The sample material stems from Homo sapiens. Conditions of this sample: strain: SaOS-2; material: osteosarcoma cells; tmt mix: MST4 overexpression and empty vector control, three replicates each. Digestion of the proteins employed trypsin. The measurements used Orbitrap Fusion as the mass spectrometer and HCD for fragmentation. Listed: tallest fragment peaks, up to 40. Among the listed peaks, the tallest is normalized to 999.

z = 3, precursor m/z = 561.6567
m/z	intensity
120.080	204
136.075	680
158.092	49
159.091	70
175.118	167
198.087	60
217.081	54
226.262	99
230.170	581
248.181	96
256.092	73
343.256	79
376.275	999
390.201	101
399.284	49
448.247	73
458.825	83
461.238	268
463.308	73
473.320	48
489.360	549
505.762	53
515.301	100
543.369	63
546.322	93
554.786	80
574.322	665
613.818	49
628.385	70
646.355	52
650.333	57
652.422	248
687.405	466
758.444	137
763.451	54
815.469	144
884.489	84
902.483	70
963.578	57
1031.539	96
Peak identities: y1 at 376.275 | y2 at 489.360 | y3 at 652.422 | b1 at 390.201 | b2 at 461.238 | b3 at 574.322 | b4 at 687.405 | b5 at 758.444 | b6 at 815.469 | b8 at 1031.539 | y4-H2O at 763.451 | b7-H2O at 884.489 | a3 at 546.322 | internal SE at 217.081 | imm. Y at 136.075 | whole tag at 230.170
ID: [+229.1629]-C[+57.0215]ALLAGSEYLK[+229.1629]
Posterior probability: 0.99
Theoretical neutral mass: 1681.9479 Da
Explained intensity: 74%
Protein match: Eukaryotic translation initiation factor 3 subunit D (EIF3D, O15371)
Location: 438-448
Species: Homo sapiens